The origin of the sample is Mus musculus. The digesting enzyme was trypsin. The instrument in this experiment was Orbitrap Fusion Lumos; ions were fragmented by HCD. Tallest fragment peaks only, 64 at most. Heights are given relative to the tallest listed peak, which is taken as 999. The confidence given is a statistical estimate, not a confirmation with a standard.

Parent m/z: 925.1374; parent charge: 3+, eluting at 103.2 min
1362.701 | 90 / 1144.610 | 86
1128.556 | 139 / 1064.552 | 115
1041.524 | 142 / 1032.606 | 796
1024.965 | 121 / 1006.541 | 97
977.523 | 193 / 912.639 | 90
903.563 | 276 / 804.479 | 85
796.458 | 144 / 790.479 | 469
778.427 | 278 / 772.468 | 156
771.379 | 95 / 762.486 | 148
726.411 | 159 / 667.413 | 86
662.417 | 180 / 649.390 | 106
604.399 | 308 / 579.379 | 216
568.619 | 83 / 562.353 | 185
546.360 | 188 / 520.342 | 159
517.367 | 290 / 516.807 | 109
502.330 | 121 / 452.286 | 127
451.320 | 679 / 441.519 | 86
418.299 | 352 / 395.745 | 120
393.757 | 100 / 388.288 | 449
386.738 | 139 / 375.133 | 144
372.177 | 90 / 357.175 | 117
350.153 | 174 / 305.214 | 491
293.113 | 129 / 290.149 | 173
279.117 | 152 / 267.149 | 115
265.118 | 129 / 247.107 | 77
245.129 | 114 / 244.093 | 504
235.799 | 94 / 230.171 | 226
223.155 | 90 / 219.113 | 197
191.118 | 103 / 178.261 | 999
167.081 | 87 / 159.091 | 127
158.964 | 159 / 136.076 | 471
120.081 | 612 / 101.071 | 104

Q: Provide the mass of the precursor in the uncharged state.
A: Neutral mass: 2772.390 Da; formula: (m/z − 1.00728) × 3.

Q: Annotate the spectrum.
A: 451.320 -> y1+ +K[TMTpro]; 579.379 -> y2+ +Q; 726.411 -> y3+ +M[Oxidation]; 1041.524 -> y6+ +GEE; 1128.556 -> y7+ +S; 418.299 -> b1+ +[TMTpro]-I; 517.367 -> b2+ +V; 604.399 -> b3+ +S; 790.479 -> b4+ +W; 903.563 -> b5+ +L; 1032.606 -> b6+ +E; 562.353 -> y2-NH3+; 662.417 -> y3-CH4SO+; 977.523 -> y6-CH4SO+; 1064.552 -> y7-CH4SO+; 772.468 -> b4-H2O+; 762.486 -> a4+; 265.118 -> internal EY-CO; 293.113 -> internal EY; 101.071 -> imm(Q); 120.081 -> imm(F); 136.076 -> imm(Y); 159.091 -> imm(W); 305.214 -> cleaved tag

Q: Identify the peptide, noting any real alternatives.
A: [TMTpro]-IVSWLEYESSFSGEEM[Oxidation]QK[TMTpro] (high, 99%)

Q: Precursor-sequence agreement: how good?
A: The mass error is +3.3 ppm, as the calculated m/z is 925.1344.